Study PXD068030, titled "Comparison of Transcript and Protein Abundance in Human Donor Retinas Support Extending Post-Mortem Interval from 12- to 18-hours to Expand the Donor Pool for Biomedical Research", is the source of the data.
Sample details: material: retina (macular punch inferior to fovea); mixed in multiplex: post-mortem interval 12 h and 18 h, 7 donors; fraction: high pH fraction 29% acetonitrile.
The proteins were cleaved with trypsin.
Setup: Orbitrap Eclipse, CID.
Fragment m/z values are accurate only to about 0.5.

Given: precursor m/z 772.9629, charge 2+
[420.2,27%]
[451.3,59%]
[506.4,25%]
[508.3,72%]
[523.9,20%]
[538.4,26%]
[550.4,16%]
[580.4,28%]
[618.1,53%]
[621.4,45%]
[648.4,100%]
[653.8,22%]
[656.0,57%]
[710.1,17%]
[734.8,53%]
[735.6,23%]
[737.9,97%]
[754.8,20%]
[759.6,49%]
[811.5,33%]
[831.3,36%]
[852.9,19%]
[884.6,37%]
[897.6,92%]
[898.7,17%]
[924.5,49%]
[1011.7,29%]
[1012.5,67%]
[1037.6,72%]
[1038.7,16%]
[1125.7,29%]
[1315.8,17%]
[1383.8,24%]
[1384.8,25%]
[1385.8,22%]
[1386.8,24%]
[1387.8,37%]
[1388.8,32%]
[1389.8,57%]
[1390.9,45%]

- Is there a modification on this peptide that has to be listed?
  Yes, the peptide bears a TMTpro tag on the N-terminus and a TMTpro tag on K8.

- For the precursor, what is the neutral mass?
  Multiplying (m/z − 1.00728) by 2 gives a neutral mass of 1543.911 Da.

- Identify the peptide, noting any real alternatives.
  (tmtpro)-DIDYLIGK(tmtpro)
Estimated confidence: almost certain

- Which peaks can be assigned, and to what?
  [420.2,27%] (b1)
[451.3,59%] (y1)
[506.4,25%] (?)
[508.3,72%] (y2)
[523.9,20%] (?)
[538.4,26%] (?)
[550.4,16%] (?)
[580.4,28%] (?)
[618.1,53%] (?)
[621.4,45%] (y3)
[648.4,100%] (b3)
[653.8,22%] (?)
[656.0,57%] (?)
[710.1,17%] (?)
[734.8,53%] (?)
[735.6,23%] (?)
[737.9,97%] (?)
[754.8,20%] (?)
[759.6,49%] (?)
[811.5,33%] (b4)
[831.3,36%] (?)
[852.9,19%] (?)
[884.6,37%] (?)
[897.6,92%] (y5)
[898.7,17%] (y5 iso1)
[924.5,49%] (b5)
[1011.7,29%] (?)
[1012.5,67%] (y6)
[1037.6,72%] (b6)
[1038.7,16%] (b6 iso1)
[1125.7,29%] (y7)
[1315.8,17%] (?)
[1383.8,24%] (?)
[1384.8,25%] (?)
[1385.8,22%] (?)
[1386.8,24%] (?)
[1387.8,37%] (?)
[1388.8,32%] (?)
[1389.8,57%] (?)
[1390.9,45%] (?)

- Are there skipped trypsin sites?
  There are none.